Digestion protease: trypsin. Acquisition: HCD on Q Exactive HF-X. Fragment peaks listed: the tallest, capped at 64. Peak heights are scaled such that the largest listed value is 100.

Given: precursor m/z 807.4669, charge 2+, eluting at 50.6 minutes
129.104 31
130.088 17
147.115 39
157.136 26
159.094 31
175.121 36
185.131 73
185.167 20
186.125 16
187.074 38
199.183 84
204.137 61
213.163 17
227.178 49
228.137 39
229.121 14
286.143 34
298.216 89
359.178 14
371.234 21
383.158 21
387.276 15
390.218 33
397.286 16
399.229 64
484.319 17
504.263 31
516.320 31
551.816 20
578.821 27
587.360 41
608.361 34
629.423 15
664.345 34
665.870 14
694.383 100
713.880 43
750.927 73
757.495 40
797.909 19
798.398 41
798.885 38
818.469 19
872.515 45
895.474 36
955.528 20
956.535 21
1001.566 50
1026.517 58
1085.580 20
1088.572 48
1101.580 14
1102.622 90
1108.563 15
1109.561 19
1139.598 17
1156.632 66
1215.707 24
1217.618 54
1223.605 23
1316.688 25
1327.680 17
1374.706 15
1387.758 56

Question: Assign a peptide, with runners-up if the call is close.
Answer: {"ILGDITEDKLEIVR": "99%"}

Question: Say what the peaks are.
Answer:
mz,ion
175.121,y1
387.276,y3
516.320,y4
757.495,y6
1001.566,y8
1102.622,y9
551.816,y9^2
1215.707,y10
608.361,y10^2
665.870,y11^2
1387.758,y12
694.383,y12^2
750.927,y13^2
227.178,b2
399.229,b4
199.183,a2
371.234,a4
286.143,int LGD
484.319,int KLEI
Probable second peptide in the scan: ALLVESEDAVAQQIK/2 at m/z 807.45, with y1 147.115, b2 185.131, b3 298.216, b4 397.286, y5 587.360, y10 1088.572, y11 1217.618, y12 1316.688